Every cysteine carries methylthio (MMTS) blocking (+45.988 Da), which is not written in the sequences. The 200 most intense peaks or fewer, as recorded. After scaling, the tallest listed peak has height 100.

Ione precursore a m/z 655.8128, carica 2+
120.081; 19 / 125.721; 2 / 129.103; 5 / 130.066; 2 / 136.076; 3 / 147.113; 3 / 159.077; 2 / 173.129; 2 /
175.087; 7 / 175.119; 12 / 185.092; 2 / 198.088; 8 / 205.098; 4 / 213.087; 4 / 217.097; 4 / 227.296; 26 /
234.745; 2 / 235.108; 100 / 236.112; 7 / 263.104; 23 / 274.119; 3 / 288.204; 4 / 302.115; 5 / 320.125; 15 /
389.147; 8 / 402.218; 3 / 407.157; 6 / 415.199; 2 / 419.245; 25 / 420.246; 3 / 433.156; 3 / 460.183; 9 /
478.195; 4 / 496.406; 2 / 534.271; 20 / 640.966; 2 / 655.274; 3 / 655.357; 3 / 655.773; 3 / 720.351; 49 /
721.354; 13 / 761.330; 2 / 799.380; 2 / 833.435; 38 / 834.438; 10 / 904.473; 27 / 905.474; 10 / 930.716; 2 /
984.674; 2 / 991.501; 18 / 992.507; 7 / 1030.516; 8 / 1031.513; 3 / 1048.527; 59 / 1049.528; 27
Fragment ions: 175.119 -> y(1) +R | 288.204 -> y(2) +I | 419.245 -> y(3) +M | 534.271 -> y(4) +D | 720.351 -> y(5) +W | 833.435 -> y(6) +L | 904.473 -> y(7) +A | 991.501 -> y(8) +S | 1048.527 -> y(9) +G | 263.104 -> b(2) +DF | 320.125 -> b(3) +G | 407.157 -> b(4) +S | 478.195 -> b(5) +A | 402.218 -> y(3)-NH3 | 1030.516 -> y(9)-H2O | 302.115 -> b(3)-H2O | 389.147 -> b(4)-H2O | 460.183 -> b(5)-H2O | 235.108 -> a(2) | 159.077 -> internal SA | 205.098 -> internal FG | 415.199 -> internal LWD | 433.156 -> internal WDM | 120.081 -> imm. F | 236.112 -> a(2)+i | 420.246 -> y(3)+i | 721.354 -> y(5)+i | 834.438 -> y(6)+i | 905.474 -> y(7)+i | 992.507 -> y(8)+i | 1031.513 -> y(9)-H2O+i | 1049.528 -> y(9)+i
Suggested sequence: DFGSALWDMIR
Posterior probability: 99%
Molecular formula: C59H87N15O17S; Calculated mass: 1309.6125 Da; Error: -1.1 ppm; Explained intensity: 85%; Bonds covered: 9 of 10; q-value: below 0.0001; Measured neutral mass: 1309.611 Da

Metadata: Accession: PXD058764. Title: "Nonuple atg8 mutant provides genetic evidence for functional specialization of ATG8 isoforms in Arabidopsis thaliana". Organism(s): Arabidopsis thaliana. Sample conditions: strain: Col-0; material: seedlings, 7-day-old; extract: streptavidin pull-down of biotinylated proteins, on-bead trypsin digest. Protein cleavage by trypsin. For these measurements the instrument was Orbitrap Exploris 480 and fragmentation was done by HCD.